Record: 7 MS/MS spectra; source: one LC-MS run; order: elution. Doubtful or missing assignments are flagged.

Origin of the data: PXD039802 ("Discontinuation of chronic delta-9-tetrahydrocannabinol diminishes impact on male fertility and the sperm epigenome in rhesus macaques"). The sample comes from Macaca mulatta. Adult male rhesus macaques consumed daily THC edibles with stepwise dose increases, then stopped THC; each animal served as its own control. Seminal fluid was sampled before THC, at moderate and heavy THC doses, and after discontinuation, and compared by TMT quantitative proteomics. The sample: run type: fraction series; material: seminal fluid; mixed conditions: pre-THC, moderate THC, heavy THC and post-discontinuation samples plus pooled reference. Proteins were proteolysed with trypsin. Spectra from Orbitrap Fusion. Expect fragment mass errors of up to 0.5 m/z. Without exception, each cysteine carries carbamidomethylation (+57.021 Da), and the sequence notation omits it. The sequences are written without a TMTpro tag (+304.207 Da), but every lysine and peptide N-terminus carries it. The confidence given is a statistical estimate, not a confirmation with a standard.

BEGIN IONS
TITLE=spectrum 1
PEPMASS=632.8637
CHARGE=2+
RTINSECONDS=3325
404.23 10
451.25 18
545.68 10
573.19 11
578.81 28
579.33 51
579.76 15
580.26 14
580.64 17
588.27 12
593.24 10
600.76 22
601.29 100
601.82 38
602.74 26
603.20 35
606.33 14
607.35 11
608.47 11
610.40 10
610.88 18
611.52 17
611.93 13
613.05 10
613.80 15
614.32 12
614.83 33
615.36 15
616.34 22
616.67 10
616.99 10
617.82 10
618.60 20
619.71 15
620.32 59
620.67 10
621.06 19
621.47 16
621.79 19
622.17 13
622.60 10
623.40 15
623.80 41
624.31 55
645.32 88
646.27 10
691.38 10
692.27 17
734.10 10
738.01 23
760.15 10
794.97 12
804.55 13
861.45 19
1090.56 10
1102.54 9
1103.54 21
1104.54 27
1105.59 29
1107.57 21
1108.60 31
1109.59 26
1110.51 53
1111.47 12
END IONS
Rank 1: VTDALNATR
Probability correct: 80%
Peak assignments:
645.32 → y6+
620.32 → b3+
624.31 → precursor-H2O++
861.45 → y8+
804.55 → b5+
646.27 → y6+ 13C
691.38 → b4+
1090.56 → b8+
404.23 → b1+

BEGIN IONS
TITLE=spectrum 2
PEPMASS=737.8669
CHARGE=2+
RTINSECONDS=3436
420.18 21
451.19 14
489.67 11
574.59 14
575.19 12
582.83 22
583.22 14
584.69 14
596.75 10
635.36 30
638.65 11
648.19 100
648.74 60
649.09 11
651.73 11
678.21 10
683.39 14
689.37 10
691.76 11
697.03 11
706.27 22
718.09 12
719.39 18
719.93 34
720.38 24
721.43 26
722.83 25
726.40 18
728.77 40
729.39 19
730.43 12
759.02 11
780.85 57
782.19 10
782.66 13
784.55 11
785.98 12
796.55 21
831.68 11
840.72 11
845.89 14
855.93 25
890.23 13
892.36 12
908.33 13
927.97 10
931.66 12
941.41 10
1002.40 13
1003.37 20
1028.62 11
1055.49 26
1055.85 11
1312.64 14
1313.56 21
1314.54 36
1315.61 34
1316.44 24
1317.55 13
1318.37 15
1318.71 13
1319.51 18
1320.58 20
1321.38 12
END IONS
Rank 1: DFSAYNPSNR
Probability correct: 30%
Peak assignments:
728.77 → precursor-H2O++
1055.49 → y9+
420.18 → b1+
908.33 → y8+
1002.40 → b6+

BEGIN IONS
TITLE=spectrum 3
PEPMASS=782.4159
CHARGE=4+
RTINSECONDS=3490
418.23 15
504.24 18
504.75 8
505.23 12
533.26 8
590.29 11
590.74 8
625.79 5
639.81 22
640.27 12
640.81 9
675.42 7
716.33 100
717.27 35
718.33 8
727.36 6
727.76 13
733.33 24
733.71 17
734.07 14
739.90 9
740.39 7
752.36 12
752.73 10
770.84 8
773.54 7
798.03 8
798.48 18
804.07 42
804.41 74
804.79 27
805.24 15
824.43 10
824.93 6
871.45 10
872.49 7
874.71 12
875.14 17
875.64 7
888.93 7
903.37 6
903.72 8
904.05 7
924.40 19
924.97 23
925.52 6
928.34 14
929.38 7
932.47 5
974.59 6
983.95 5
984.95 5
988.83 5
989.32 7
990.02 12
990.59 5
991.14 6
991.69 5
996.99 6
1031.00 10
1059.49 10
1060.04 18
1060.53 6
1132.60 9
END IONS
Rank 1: unknown

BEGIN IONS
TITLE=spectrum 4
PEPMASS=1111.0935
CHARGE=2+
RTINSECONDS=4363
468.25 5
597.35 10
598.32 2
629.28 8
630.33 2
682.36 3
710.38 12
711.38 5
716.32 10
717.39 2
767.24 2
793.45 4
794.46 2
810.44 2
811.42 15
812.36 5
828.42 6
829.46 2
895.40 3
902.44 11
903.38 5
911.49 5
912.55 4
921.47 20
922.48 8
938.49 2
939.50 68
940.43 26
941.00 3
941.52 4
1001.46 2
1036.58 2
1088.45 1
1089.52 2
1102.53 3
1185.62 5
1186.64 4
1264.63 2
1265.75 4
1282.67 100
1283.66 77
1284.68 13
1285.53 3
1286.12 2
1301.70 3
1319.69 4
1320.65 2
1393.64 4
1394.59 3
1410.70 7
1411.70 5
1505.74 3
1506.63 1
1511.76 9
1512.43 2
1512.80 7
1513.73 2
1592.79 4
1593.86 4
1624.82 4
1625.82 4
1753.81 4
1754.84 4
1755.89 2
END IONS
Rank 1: no reliable match

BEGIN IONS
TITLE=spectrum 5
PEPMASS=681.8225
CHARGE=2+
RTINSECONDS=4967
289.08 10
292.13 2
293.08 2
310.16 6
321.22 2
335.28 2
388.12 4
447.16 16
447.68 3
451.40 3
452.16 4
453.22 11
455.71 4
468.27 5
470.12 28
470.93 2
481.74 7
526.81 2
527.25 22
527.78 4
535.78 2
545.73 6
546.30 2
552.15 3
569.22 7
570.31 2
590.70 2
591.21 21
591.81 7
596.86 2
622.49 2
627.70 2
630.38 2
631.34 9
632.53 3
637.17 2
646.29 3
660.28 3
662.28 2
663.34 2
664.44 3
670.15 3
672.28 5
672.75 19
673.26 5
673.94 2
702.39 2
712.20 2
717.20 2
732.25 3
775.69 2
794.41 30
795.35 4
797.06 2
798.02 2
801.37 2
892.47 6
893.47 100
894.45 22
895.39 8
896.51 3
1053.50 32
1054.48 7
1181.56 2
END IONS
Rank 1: unidentified

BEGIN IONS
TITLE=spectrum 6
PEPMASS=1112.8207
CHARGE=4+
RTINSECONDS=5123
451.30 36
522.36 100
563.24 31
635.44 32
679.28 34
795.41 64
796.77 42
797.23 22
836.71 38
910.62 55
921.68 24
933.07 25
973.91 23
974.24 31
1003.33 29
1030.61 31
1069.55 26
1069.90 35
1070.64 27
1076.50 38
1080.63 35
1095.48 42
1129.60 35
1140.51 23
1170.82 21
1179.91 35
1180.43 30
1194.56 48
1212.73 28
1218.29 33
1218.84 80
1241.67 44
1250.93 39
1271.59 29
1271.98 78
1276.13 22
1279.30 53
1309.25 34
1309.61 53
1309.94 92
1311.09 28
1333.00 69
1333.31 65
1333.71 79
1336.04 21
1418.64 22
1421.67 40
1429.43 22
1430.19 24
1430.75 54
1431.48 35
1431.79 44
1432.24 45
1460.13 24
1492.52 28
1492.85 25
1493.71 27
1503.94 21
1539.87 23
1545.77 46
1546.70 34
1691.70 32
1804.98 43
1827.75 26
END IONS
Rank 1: unassigned

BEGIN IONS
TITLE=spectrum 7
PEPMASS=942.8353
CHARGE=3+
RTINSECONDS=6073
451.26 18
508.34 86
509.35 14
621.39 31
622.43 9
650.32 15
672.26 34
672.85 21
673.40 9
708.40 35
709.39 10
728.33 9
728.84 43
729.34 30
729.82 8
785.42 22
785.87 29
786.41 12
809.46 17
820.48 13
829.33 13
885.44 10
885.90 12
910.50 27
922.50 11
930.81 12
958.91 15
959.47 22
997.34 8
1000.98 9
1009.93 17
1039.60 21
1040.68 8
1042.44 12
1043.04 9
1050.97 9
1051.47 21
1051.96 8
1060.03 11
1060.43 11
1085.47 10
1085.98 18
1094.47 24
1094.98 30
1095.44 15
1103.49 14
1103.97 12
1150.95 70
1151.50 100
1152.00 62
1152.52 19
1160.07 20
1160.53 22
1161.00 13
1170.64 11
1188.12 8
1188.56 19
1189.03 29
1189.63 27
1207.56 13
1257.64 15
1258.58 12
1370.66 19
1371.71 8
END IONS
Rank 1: no reliable match